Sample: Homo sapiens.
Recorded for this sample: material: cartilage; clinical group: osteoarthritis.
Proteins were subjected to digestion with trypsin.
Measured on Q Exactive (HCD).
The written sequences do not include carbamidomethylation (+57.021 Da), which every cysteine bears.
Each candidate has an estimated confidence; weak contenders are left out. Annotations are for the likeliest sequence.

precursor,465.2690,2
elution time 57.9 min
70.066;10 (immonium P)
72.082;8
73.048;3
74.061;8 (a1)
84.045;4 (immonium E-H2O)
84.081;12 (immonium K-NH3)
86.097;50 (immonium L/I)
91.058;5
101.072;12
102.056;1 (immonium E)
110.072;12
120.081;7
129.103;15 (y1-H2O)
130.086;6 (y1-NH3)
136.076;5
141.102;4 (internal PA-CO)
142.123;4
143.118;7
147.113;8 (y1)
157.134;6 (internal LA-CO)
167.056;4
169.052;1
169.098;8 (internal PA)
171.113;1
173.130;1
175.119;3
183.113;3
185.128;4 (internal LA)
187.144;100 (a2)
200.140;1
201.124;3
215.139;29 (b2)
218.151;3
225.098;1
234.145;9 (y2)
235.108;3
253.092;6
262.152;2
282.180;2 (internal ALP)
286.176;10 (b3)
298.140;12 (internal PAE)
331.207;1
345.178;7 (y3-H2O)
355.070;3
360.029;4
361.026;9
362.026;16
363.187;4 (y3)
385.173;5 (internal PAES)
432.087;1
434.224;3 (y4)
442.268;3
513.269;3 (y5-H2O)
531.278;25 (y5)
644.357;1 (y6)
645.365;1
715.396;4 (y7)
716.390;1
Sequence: TLALPAESK
Match confidence: secure
Mass error: +0.5 ppm | Cleavages seen: 7 of 8 | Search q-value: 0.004 | Protein's organism: Homo sapiens | Cleavage: one end was not made by the enzyme | Order not fixed by the main ion series: T1-L2